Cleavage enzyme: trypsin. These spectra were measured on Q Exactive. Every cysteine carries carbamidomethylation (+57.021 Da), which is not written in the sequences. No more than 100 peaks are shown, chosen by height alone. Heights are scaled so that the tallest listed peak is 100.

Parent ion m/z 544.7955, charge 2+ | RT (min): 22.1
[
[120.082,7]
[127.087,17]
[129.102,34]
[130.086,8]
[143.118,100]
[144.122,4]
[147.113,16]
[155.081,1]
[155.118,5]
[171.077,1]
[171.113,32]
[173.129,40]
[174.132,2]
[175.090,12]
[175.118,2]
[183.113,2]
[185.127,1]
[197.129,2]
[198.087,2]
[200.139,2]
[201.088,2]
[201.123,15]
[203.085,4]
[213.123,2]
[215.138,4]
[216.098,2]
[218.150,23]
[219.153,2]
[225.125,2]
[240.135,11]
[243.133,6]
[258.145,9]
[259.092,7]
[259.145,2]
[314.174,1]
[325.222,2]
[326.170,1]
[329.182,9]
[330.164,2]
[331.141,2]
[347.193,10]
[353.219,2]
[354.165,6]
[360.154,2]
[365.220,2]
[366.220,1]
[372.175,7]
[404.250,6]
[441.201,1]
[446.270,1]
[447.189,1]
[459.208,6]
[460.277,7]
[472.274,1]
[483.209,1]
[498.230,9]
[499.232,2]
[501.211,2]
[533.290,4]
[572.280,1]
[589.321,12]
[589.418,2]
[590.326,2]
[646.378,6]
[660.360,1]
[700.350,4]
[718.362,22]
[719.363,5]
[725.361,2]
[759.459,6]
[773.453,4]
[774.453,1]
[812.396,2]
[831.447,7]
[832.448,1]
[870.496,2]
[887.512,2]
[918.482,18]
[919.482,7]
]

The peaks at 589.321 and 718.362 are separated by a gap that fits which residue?
Observed difference: 129.041. Matching residue: glutamate (E). Residue mass: 129.043.

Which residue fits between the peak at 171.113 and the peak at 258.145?
The match is serine (S): gap 87.032, residue mass 87.032.

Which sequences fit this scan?
GLSLEEIEAK 99%

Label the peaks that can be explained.
143.118 is a2, 129.102 is y1-H2O, 171.113 is b2, 218.150 is y2, 718.362 is y6, 918.482 is y8, 147.113 is y1, 201.123 is y2-NH3, 589.321 is y5, 240.135 is b3-H2O, 347.193 is y3, 329.182 is y3-H2O, 258.145 is b3, 130.086 is y1-NH3, 831.447 is y7, 919.482 is y8+i, 460.277 is y4, 372.175 is internal LEE, 259.092 is internal EE, 243.133 is internal LE, 354.165 is internal LEE-H2O, 459.208 is internal SLEE, 719.363 is y6+i, 700.350 is y6-H2O, 215.138 is internal LE-CO, 144.122 is a2+i, 330.164 is y3-NH3, 200.139 is y2-H2O, 219.153 is y2+i, 353.219 is b4-H2O, 590.326 is y5+i, 201.088 is internal EA, 225.125 is internal LE-H2O, 259.145 is b3+i, 832.448 is y7+i, 314.174 is internal IEA

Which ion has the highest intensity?
m/z: 143.118 | Ion: a2 | Description: the first 2 residues (GL), charge 1+, minus CO

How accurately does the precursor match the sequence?
The error is +0.3 ppm relative to the theoretical m/z of 544.7953.